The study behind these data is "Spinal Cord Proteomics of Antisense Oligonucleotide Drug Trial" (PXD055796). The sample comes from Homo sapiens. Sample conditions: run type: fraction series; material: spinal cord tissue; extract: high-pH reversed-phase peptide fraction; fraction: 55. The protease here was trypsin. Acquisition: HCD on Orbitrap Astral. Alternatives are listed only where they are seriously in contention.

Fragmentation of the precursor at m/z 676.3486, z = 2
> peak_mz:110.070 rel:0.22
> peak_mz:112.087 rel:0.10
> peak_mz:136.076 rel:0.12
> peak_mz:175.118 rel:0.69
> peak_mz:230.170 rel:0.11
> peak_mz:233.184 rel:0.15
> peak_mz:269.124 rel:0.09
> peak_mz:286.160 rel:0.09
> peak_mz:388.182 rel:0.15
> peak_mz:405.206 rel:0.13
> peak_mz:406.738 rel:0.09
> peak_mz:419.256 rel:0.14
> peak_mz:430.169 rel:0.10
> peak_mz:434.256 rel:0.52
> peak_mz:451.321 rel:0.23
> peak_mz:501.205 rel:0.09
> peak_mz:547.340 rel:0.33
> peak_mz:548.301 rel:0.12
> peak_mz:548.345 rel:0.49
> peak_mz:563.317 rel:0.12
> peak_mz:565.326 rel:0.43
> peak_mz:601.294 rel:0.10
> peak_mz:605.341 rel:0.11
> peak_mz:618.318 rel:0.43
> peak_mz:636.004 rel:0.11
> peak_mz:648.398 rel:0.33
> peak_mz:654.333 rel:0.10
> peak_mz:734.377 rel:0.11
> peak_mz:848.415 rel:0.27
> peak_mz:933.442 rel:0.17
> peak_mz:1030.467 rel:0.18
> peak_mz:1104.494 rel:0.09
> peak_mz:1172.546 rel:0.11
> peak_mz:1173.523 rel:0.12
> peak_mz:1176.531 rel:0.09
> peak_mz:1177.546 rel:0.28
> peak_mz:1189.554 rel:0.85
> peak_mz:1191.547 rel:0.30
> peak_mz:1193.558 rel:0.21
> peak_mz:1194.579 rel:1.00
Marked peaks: 175.118 = y1; 618.318 = y5; 848.415 = b4; 933.442 = y7; 388.182 = y3-NH3; 419.256 = b1; 405.206 = y3; 605.341 = b2; 734.377 = b3; 112.087 = imm(R-NH3); 430.169 = internal WEN; 601.294 = y5-NH3
Shortlist:
1. [+304.2071]-NWENVTER, probability 99%
Molecular formula: C52[13C]7H91N15[15N]2O19; Calculated mass: 1350.6853 Da; Share of listed intensity explained: 26%; Taxon: Homo sapiens; Precursor neutral mass: 1350.683 Da; Residues whose order the peaks leave open: T6-E7